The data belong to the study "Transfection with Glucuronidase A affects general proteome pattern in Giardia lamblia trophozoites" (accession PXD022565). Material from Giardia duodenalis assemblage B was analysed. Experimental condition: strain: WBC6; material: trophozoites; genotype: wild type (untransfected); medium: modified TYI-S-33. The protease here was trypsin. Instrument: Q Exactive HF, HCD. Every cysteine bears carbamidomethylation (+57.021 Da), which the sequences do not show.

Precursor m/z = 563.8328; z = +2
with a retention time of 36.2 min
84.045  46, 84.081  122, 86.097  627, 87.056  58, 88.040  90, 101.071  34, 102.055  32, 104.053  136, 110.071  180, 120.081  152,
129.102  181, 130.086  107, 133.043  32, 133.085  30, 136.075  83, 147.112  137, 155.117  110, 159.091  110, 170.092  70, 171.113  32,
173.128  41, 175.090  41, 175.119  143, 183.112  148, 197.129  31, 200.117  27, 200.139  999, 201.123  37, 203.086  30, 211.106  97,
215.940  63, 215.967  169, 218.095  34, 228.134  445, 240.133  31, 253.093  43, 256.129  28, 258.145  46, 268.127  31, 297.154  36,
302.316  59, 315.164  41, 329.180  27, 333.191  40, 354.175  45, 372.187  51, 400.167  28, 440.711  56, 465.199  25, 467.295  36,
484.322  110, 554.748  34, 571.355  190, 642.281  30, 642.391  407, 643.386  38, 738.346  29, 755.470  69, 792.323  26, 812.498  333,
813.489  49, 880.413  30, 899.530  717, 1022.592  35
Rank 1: NLSGLASPVLR [high, 99%]
Modified residues: none
Molecular formula: C49H87N15O15
Precursor mass error: +0.4 ppm
Explained intensity: 65%
Backbone bonds with an ion: 7 of 10
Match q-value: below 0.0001
Neutral mass: 1125.651 Da
Peak identities: 175.12 y1 | 484.32 y4 | 571.36 y5 | 642.39 y6 | 755.47 y7 | 812.50 y8 | 899.53 y9 | 228.13 b2 | 315.16 b3 | 372.19 b4 | 467.30 y4-NH3 | 211.11 b2-NH3 | 297.15 b3-H2O | 354.18 b4-H2O | 87.06 a1 | 200.14 a2 | 171.11 int. GL | 173.13 int. LS-CO | 183.11 int. LS-H2O | 197.13 int. PV | 201.12 int. LS | 240.13 int. LSG-H2O | 256.13 int. ASP | 258.15 int. LSG | 329.18 int. SGLA | 86.10 imm(L/I)